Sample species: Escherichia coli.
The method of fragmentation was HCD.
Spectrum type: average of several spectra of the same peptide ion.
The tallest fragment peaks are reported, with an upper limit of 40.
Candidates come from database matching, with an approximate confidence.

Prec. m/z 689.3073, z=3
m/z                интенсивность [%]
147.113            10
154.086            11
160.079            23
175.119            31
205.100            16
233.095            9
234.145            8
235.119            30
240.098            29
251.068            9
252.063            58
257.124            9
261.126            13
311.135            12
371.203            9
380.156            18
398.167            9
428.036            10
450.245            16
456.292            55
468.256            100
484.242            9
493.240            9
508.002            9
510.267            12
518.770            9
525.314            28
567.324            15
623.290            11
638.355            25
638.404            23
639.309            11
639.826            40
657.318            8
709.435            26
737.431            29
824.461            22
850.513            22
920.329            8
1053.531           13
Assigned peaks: y4 456.292, y1 175.119, b2-NH3 240.098, y5-H3PO4 525.314, y7-H3PO4 709.435, y8-H3PO4 824.461, b5-H2O 510.267, b3-NH3 311.135, b6-H2O 639.309, y5 623.290, b2 257.124, b4-NH3 398.167, b6 657.318
First choice: QQASLEEQN[Deamidated]N[Deamidated]DALS[Phospho]PAIR
Confidence in the match: good
Calculated monoisotopic mass: 2064.9001 Da
Matched intensity: 32%
Protein match: Dihydrolipoyllysine-residue succinyltransferase component of 2-oxoglutarate dehydrogenase complex (sucB, P0AFG6)
Residues: 102-119